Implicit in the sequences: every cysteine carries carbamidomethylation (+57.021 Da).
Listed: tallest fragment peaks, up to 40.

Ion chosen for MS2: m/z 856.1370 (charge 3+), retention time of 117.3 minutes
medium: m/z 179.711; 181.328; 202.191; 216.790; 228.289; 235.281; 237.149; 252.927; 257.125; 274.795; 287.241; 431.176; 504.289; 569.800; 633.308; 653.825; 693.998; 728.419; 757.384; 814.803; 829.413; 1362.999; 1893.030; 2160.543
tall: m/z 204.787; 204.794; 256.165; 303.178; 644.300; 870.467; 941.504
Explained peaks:
- 303.18: y(2)+
- 644.30: y(5)+
- 757.38: y(6)+
- 870.47: y(7)+
- 941.50: y(8)+
- 256.17: b(3)+
- 257.13: internal QQ
Proposed sequence: AALIMQVLSLTDQQIALLPEDQR (high, 90%)
Modifications: none
Precursor error: +2.2 ppm
Share of listed intensity explained: 42%
Bond coverage: 6 of 22
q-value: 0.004
Neutral mass: 2565.389 Da
Residues whose order the peaks leave open: A1-L3, I4-I15, P19-D21, Q22-R23

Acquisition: The digestion used trypsin. The measurements were made on Q Exactive.